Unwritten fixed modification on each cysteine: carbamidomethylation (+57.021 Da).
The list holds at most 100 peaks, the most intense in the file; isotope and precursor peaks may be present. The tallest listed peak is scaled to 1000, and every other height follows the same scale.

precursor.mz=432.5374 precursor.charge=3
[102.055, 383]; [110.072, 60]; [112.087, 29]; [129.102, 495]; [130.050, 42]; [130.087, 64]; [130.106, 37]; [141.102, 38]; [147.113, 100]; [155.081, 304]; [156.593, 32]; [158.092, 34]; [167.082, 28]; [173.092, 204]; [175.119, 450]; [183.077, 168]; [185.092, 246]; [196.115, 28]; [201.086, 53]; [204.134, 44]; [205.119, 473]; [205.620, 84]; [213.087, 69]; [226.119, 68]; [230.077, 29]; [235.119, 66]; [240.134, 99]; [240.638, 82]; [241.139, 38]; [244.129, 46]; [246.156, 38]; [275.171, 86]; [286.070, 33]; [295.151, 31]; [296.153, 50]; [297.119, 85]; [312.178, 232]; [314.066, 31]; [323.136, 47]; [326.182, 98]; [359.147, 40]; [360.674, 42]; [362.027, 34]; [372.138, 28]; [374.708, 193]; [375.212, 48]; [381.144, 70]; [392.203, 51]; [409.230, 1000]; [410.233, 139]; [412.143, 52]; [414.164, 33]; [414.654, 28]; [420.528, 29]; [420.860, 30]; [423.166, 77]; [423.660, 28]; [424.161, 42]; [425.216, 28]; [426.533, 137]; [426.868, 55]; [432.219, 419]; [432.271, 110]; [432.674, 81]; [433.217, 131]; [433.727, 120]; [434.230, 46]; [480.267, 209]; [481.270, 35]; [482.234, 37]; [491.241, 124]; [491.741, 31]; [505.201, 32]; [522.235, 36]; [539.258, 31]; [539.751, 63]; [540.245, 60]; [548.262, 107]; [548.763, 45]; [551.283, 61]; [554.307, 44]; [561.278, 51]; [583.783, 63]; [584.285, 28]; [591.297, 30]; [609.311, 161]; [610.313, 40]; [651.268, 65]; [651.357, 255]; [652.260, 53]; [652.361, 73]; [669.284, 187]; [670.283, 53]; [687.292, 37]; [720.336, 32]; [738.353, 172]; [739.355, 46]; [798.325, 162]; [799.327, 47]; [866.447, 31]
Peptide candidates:
* EANDKEEAPHR (confidence 0.99)
PTMs: none; Calculated monoisotopic mass: 1294.5902 Da; Error: +0.1 ppm; Cleavages seen: 10 of 10; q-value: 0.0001; Observed mass: 1294.590 Da
Matched peaks:
- 102.055: a1
- 110.072: imm H
- 112.087: imm R-NH3
- 156.593: y2++
- 158.092: y1-NH3
- 173.092: a2
- 175.119: y1
- 183.077: b2-H2O
- 201.086: b2
- 205.119: y3++
- 205.620: y3++ M+1
- 230.077: int. ND
- 235.119: int. PH
- 244.129: int. DK
- 295.151: y2-NH3
- 296.153: y5-H2O++
- 297.119: b3-H2O
- 312.178: y2
- 360.674: y6-H2O++
- 392.203: y3-NH3
- 409.230: y3
- 410.233: y3 M+1
- 412.143: b4-H2O
- 425.216: y7-NH3++
- 426.533: precursor-H2O+++
- 426.868: precursor-H2O+++ M+1
- 480.267: y4
- 481.270: y4 M+1
- 482.234: y8-H2O++
- 491.241: y8++
- 491.741: y8++ M+1
- 539.258: y9-H2O++
- 539.751: y9-NH3++
- 540.245: b5-H2O
- 548.262: y9++
- 548.763: y9++ M+1
- 583.783: y10++
- 584.285: y10++ M+1
- 591.297: y5-H2O
- 609.311: y5
- 610.313: y5 M+1
- 669.284: b6-H2O
- 670.283: b6-H2O M+1
- 687.292: b6
- 720.336: y6-H2O
- 738.353: y6
- 739.355: y6 M+1
- 798.325: b7-H2O
- 799.327: b7-H2O M+1
- 866.447: y7

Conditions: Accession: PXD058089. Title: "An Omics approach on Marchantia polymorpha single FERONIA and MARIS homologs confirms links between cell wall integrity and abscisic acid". In terms of species, the sample is from Marchantia polymorpha. The sample: run type: fraction series; material: thallus with rhizoids; pooled conditions: Tak-1, Tak-2, Mpfer-1, Mpmri-1; extract: strong cation exchange fractionation; fraction: SCX fraction 7. Cleaved with trypsin. The instrument in this experiment was Q Exactive Plus; ions were fragmented by HCD.